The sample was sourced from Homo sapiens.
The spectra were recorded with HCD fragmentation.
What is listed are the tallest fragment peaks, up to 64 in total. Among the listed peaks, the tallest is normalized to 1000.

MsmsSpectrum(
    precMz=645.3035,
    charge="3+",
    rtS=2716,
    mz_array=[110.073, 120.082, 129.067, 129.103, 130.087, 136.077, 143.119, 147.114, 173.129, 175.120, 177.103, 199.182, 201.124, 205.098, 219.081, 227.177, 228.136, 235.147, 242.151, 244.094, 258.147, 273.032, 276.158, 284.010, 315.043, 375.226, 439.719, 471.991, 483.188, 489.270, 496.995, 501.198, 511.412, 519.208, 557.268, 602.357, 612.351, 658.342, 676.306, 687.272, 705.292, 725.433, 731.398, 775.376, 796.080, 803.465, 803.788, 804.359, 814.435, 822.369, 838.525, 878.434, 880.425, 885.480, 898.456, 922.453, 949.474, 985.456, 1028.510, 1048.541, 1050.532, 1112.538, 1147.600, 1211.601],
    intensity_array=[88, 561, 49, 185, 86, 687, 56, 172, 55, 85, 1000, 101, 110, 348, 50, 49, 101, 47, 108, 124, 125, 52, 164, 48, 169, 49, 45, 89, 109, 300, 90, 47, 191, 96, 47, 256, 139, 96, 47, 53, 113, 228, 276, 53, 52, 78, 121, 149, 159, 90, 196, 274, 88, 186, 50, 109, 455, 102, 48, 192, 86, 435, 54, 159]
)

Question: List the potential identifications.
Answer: GFSSTDGAVYAM(ox)EINVEK
Estimated confidence: confident

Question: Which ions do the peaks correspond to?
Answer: 177.10 is a2, 136.08 is imm Y, 120.08 is imm F, 949.47 is y8, 1112.54 is y9, 205.10 is b2, 489.27 is y4, 731.40 is y6, 878.43 is y7, 602.36 is y5, 1048.54 is y9-64, 129.10 is y1-18, 147.11 is y1, 276.16 is y2, 814.44 is y7-64, 1211.60 is y10, 804.36 is b9-18, 258.15 is y2-18, 244.09 is internal DGA, 705.29 is b8-18, 228.14 is internal IN, 822.37 is b9, 130.09 is y1-17, 1147.60 is y10-64, 219.08 is internal AM(ox), 129.07 is internal GA, 375.23 is y3, 439.72 is y7(2+)